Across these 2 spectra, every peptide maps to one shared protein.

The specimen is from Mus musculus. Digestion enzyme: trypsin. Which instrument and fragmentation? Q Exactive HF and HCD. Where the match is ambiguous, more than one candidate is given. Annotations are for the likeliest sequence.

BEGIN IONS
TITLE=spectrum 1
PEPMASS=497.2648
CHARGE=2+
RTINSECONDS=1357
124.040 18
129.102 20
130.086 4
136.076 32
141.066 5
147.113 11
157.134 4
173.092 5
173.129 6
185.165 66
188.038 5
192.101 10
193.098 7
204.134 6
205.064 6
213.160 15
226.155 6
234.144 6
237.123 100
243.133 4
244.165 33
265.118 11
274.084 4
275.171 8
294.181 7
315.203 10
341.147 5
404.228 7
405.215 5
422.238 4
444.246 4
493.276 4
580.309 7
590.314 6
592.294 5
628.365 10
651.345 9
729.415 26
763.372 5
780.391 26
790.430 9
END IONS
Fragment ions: 147.11 is y1, 244.17 is y2, 315.20 is y3, 444.25 is y4, 628.37 is y6, 729.42 is y7, 265.12 is b2, 129.10 is y1-H2O, 130.09 is y1-NH3, 226.16 is y2-H2O, 237.12 is a2, 173.09 is int. TA, 243.13 is int. IE, 136.08 is Y immonium
Call: TYTAIEAPK (99%)

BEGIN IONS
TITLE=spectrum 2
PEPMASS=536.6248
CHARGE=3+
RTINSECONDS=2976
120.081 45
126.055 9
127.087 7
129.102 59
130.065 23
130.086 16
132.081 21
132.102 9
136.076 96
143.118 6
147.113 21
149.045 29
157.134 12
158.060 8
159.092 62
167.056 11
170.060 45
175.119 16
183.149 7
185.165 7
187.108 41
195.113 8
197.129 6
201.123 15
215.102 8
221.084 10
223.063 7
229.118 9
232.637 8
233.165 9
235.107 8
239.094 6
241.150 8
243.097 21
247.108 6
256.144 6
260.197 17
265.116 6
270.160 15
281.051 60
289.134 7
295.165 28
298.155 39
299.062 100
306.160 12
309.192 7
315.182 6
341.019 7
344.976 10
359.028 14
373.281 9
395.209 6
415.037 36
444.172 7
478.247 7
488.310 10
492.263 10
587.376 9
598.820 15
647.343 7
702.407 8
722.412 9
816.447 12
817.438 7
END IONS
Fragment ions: 147.11 is y1, 260.20 is y2, 373.28 is y3, 488.31 is y4, 587.38 is y5, 702.41 is y6, 816.45 is y7, 598.82 is y10(2+), 647.34 is y11(2+), 315.18 is b2, 129.10 is y1-H2O, 130.09 is y1-NH3, 298.16 is b2-NH3, 395.21 is b3-NH3, 492.26 is b4-NH3, 444.17 is int. NDVD, 478.25 is int. PPPW, 159.09 is W immonium
Call: WKPPPWNDVDILK (99%)

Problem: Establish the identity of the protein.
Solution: NADH dehydrogenase [ubiquinone] iron-sulfur protein 2, mitochondrial (Ndufs2, Q91WD5).

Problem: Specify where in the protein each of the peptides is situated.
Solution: WKPPPWNDVDILK (61-73), TYTAIEAPK (396-404).

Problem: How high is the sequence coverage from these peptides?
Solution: They cover 22 of 463 residues (5%).